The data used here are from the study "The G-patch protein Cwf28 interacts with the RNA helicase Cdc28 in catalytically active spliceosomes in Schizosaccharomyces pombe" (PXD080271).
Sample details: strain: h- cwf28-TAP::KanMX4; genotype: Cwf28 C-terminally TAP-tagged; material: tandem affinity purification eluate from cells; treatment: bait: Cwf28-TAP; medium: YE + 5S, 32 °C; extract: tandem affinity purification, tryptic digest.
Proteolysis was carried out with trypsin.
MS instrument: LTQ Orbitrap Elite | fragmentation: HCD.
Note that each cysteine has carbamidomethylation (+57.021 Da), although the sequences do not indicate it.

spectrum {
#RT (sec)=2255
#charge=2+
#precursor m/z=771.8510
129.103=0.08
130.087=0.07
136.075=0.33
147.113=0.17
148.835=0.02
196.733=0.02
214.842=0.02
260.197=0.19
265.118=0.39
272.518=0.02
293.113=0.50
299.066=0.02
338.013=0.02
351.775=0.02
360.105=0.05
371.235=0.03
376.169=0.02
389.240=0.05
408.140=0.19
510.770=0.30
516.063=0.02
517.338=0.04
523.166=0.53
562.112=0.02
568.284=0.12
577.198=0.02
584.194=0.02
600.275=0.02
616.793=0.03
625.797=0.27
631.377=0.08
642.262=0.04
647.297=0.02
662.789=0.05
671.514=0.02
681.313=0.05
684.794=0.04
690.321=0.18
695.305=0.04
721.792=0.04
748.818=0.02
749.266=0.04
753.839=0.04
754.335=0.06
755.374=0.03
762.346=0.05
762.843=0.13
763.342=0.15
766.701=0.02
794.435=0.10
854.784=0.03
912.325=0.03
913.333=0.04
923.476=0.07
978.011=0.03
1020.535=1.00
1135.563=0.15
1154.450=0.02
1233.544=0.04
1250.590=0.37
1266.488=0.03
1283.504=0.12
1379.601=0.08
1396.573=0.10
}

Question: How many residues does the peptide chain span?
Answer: Residues: 12.

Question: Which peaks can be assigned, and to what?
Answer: 129.103 (y1-H2O), 130.087 (y1-NH3), 136.075 (Y immonium), 147.113 (y1), 260.197 (y2), 265.118 (a2), 293.113 (b2), 360.105 (internal-EDD), 389.240 (y3), 408.140 (b3), 510.770 (y8²⁺), 517.338 (y4), 523.166 (b4), 568.284 (y9²⁺), 616.793 (y10-H2O²⁺), 625.797 (y10²⁺), 631.377 (y5), 642.262 (b10²⁺), 681.313 (y11-H2O²⁺), 690.321 (y11²⁺), 749.266 (b6), 762.843 (p-H2O²⁺), 763.342 (p-NH3²⁺), 794.435 (y6), 912.325 (b7), 913.333 (b7 13C), 923.476 (y7), 1020.535 (y8), 1135.563 (y9), 1250.590 (y10), 1266.488 (b10-NH3), 1283.504 (b10)

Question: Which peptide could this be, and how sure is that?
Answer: YEDDPEYNKELK [0.99]

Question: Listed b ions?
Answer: b2, b3, b4, b6, b7 and b10.

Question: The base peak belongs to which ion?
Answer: What appears at m/z 1020.535 is y8, namely the last 8 residues (PEYNKELK), charge 1+.